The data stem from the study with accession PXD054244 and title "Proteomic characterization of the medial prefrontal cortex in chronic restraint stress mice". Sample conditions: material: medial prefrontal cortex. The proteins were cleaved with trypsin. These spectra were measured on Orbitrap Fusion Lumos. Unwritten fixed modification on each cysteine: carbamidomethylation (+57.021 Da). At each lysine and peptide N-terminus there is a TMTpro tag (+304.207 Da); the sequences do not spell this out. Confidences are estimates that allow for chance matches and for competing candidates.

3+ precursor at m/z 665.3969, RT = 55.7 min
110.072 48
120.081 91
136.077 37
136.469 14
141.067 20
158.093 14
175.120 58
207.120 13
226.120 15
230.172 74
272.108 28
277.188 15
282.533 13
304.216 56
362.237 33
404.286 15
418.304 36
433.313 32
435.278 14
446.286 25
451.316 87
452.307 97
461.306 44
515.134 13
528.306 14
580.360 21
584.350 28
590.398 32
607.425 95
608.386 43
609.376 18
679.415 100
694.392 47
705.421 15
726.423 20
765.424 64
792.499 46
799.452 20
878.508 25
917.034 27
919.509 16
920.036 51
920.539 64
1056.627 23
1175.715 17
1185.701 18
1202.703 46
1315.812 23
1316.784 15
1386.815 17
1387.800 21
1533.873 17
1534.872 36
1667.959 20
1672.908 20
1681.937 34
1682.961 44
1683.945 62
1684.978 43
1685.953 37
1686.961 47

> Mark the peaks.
[(175.120, "y1"), (607.425, "y2"), (304.216, "y2++"), (1202.703, "y7"), (1386.815, "y9"), (1533.873, "y10"), (362.237, "b1"), (461.306, "b2"), (679.415, "b4"), (792.499, "b5"), (158.093, "y1-NH3"), (590.398, "y2-NH3"), (705.421, "y3-NH3"), (433.313, "a2"), (120.081, "imm F"), (136.077, "imm Y")]

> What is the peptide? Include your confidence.
GVFAIFGLYDKR (99%)

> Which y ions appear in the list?
y1, y2, y7, y9 and y10.

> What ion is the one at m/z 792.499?
Identity of m/z 792.499: b5 - the first 5 residues (GVFAI), charge 1+.

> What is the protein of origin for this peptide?
Glutamate receptor 4 (Gria4, Q9Z2W8), residues 90 to 101 (other genes whose proteins hold it: 2).